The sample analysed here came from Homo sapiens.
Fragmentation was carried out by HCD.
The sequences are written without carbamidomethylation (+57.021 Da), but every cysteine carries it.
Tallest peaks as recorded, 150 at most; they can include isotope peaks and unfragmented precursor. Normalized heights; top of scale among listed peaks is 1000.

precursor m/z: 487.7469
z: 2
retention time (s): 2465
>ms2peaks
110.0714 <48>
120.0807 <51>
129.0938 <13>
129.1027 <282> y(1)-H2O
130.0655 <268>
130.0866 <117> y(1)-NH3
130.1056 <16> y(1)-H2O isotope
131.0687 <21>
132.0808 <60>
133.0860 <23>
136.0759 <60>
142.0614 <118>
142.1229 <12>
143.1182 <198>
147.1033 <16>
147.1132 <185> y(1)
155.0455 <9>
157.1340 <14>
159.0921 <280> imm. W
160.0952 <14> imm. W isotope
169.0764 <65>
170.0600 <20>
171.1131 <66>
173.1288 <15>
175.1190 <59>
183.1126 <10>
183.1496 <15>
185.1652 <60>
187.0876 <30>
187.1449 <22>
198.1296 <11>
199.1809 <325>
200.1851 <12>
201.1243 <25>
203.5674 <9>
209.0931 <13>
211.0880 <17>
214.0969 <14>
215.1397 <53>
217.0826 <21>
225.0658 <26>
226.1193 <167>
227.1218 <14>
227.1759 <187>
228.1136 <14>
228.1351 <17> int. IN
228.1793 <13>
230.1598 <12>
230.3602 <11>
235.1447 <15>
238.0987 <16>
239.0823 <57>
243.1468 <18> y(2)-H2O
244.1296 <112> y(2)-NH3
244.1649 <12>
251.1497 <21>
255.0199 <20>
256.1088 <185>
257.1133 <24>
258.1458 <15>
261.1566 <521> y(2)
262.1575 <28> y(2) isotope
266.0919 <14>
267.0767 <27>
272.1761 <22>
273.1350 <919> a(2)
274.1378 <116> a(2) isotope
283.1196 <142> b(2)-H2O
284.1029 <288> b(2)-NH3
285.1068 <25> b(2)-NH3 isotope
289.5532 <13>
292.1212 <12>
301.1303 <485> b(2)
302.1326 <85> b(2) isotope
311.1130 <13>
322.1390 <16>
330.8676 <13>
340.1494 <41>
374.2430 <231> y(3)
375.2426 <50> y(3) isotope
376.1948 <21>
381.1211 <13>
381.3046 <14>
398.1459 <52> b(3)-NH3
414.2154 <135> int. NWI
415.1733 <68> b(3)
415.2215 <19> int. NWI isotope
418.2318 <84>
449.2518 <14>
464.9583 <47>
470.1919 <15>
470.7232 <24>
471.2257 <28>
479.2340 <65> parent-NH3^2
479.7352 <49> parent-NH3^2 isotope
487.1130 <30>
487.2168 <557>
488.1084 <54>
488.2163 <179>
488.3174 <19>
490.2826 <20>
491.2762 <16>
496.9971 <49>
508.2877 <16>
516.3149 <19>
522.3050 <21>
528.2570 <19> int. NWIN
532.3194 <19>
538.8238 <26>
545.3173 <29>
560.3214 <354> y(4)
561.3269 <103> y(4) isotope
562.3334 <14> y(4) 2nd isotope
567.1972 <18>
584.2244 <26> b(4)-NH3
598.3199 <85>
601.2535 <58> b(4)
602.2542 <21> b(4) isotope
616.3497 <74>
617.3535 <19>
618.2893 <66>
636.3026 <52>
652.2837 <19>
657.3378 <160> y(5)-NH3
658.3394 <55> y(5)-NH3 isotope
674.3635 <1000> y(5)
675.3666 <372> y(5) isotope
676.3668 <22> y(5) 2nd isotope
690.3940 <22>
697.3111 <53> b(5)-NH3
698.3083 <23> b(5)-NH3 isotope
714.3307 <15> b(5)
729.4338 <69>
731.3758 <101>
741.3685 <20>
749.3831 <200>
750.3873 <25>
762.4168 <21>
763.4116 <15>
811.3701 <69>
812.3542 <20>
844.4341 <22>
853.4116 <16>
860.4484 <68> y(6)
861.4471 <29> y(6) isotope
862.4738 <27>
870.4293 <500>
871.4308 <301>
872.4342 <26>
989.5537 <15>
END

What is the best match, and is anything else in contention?
NWNWINK
Confidence in the match: near certain, 99%